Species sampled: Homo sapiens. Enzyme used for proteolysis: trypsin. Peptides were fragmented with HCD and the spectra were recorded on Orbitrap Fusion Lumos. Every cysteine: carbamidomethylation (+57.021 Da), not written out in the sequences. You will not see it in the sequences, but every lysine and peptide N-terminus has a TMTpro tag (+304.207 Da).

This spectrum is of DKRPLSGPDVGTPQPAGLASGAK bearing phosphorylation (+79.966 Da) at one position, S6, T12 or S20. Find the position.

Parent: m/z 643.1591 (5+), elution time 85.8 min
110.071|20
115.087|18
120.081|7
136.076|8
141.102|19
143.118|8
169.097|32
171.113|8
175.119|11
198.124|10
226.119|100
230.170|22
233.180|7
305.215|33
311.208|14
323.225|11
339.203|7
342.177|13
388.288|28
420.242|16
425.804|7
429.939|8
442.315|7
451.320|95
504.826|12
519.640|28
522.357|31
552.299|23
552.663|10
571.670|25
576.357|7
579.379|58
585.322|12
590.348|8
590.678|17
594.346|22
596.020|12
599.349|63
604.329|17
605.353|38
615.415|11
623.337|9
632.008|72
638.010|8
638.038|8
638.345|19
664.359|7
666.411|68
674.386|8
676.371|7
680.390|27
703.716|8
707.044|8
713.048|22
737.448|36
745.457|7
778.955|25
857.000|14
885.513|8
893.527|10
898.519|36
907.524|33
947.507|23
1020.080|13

The modified site is S6, giving DKRPLS[+79.9663]GPDVGTPQPAGLASGAK. On the basis of b9(3+) at 552.299, b10(3+) at 585.322 and b11(3+) at 604.329, the site that fits is S6, not T12. Checked against b9(3+) at 552.299, y4 at 666.411 and y5 at 737.448: S6 fits, no fit for S20.

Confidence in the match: 95%
Matched peaks:
* 451.320 = y1
* 522.357 = y2
* 579.379 = y3
* 666.411 = y4
* 737.448 = y5
* 420.242 = b1
* 504.826 = b3(2+)
* 552.299 = b9(3+)
* 585.322 = b10(3+)
* 604.329 = b11(3+)
* 638.010 = b12(3+)
* 713.048 = b14(3+)
* 778.955 = b9-H3PO4(2+)
* 857.000 = b11-H3PO4(2+)
* 907.524 = b12-H3PO4(2+)
* 947.507 = b12-H2O(2+)
* 1020.080 = b14-H3PO4(2+)
* 226.119 = int PAG
* 339.203 = int PAGL
* 305.215 = cleaved tag
* 638.345 = b12(3+) M+1